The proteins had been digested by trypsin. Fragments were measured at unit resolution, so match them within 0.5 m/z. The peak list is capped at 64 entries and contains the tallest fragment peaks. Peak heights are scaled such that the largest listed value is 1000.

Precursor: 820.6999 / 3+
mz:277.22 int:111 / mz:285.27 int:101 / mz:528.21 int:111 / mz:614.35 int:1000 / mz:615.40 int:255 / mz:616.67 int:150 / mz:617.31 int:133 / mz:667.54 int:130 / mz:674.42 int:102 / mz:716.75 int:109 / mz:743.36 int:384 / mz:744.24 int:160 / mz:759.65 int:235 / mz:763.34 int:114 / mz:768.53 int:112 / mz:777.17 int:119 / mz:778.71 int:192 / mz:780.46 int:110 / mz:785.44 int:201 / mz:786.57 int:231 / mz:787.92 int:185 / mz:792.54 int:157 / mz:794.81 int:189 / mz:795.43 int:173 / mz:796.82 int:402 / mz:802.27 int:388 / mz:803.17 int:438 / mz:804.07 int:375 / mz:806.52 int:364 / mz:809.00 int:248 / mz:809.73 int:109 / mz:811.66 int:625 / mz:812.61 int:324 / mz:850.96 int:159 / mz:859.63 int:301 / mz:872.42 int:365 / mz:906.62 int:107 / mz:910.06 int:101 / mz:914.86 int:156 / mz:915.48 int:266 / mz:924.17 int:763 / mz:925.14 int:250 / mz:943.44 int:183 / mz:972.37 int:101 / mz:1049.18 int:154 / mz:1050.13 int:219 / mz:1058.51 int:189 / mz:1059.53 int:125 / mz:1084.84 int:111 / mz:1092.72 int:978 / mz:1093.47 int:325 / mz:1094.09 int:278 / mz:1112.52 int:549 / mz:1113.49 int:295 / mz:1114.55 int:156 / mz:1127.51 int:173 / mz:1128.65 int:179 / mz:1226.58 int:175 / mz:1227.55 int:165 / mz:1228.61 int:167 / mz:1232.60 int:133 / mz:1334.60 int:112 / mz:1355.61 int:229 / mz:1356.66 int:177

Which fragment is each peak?
614.35 → y6
743.36 → y7 +E
872.42 → y8 +E
943.44 → y9 +A
1058.51 → y10 +D
1232.60 → y11 +C(pam)
616.67 → y11++
667.54 → y12++ +T
716.75 → y13++ +V
802.27 → y15++ +GN
1049.18 → y19++
1092.72 → y20++ +S
277.22 → b2 +YL
1127.51 → b10
1228.61 → b11 +T
759.65 → b13++ +C(pam)D
794.81 → b14++ +A
859.63 → b15++ +E
924.17 → b16++ +E
972.37 → b17++ +P
1093.47 → b20++ +GPS
615.40 → y6 isotope
744.24 → y7 isotope
1059.53 → y10 isotope

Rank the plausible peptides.
YLSSDKYGNVTC(pam)DAEEPGPSEK (0.90)